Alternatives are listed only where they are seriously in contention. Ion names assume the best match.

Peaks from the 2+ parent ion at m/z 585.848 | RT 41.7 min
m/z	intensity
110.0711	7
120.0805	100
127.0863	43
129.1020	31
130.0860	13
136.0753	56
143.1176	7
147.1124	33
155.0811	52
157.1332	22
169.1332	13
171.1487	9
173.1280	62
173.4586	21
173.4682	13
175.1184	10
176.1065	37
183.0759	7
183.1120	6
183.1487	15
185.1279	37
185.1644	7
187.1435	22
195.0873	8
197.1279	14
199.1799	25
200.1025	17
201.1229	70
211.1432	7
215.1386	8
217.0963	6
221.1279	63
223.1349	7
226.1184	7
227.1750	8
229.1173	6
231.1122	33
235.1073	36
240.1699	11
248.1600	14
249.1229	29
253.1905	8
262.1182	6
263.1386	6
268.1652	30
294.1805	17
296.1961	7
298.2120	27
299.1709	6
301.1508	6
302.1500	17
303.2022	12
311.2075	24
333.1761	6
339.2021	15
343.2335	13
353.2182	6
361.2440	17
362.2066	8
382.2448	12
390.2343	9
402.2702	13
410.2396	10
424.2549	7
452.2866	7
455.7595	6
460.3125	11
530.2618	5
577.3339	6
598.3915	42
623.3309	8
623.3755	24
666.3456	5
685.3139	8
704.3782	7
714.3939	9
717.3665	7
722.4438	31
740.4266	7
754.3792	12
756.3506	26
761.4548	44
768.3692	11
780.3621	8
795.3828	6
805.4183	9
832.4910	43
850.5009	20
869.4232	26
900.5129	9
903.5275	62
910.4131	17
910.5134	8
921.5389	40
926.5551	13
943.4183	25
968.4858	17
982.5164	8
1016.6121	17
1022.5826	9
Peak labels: y(1) (147.1124) | y(3) (303.2022) | y(4) (402.2702) | y(6) (598.3915) | y(7) (761.4548) | y(8) (832.4910) | y(9) (903.5275) | y(10) (1016.6121) | b(2) (155.0811) | b(3) (268.1652) | b(4) (339.2021) | b(5) (410.2396) | y(1)-H2O (129.1020) | y(1)-NH3 (130.0860) | a(2) (127.0863) | a(3) (240.1699) | a(4) (311.2075) | a(5) (382.2448) | parent-NH3(2+) (577.3339) | int(PVV) (296.1961) | int(PLAA) (353.2182) | int(PVVGV) (452.2866) | imm. Y (136.0753)
Top hit: GPLAAYPVVGVK
How sure: 99%
Modified residues: none | Elemental formula: C56H91N13O14 | Monoisotopic mass: 1169.6808 Da | Share of listed intensity explained: 31% | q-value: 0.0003
Likely co-fragmented peptide: FTAQVYVLTK (2+), giving y(2) (248.1600) | b(2) (249.1229) | y(3) (361.2440) | y(4) (460.3125) | y(5) (623.3755) | y(6) (722.4438) | y(7) (850.5009) | y(8) (921.5389) | y(9) (1022.5826)

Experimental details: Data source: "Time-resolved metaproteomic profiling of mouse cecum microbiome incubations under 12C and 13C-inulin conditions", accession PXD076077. Peptides were generated by digestion with trypsin. The peptide ions were fragmented by HCD; the mass spectrometer was Orbitrap Fusion.